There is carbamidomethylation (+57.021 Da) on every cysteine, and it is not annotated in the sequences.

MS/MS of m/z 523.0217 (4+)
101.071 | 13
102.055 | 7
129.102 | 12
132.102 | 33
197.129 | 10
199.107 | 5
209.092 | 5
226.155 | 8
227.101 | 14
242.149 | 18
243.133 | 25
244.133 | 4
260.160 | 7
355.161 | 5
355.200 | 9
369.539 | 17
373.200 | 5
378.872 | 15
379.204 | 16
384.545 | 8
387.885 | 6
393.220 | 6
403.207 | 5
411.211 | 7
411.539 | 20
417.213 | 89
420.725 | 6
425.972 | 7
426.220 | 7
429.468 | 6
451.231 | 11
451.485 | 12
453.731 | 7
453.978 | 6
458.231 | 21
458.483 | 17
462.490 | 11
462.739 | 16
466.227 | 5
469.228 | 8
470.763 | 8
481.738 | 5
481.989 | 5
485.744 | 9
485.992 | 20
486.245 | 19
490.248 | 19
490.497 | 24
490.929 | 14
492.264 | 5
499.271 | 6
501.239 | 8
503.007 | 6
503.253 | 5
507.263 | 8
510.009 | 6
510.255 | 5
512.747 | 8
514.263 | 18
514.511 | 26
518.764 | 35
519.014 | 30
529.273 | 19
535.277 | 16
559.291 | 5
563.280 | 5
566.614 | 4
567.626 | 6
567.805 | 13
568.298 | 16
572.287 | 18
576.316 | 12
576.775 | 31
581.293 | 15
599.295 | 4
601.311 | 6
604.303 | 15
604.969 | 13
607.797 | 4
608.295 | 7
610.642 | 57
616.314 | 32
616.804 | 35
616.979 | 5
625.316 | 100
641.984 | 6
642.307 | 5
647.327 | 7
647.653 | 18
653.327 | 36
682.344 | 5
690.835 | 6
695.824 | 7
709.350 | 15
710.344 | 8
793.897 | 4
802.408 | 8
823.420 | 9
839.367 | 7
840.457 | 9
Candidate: RRRRGEEGHDPKEPEQL (99%)
Modifications: none | Cleavages seen: 9 of 16 | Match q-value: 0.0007 | From protein: Heterogeneous nuclear ribonucleoprotein A3 (HNRNPA3, P51991) | Taxon: Homo sapiens | Residues the ladder does not order: R1-E7, P11-K12
Matched peaks: 101.071 Q immonium, 102.055 E immonium, 132.102 y1, 199.107 int. EP-CO, 209.092 int. EP-H2O, 226.155 b3-H2O²⁺, 227.101 int. EP, 242.149 y2-H2O, 243.133 y2-NH3, 260.160 y2, 355.161 int. PEQ, 355.200 int. PKE, 378.872 b9³⁺, 379.204 b9³⁺+i, 417.213 b10³⁺, 420.725 y7²⁺, 469.228 y4-NH3, 470.763 b7²⁺, 492.264 b12³⁺, 499.271 b8²⁺, 518.764 parent-NH3⁴⁺, 519.014 parent-NH3⁴⁺+i, 535.277 b13³⁺, 559.291 b9-NH3²⁺, 567.626 b14³⁺, 567.805 b9²⁺, 581.293 int. PKEPE, 610.642 b15³⁺, 616.314 b10-H2O²⁺, 616.804 b10-NH3²⁺, 625.316 b10²⁺, 653.327 b16³⁺, 709.350 int. PKEPEQ, 793.897 b13-NH3²⁺, 802.408 b13²⁺, 823.420 y7-NH3

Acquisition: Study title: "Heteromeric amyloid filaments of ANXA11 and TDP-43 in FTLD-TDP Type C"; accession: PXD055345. Source organism: Homo sapiens. Conditions of this sample: material: prefrontal cortex, sarkosyl-insoluble filament extract; clinical group: FTLD-TDP type C; extract: sarkosyl-insoluble, chymotrypsin digest; fraction: 1. Proteolytic enzyme: chymotrypsin. Fragment spectra were generated by HCD and measured on Q Exactive Plus.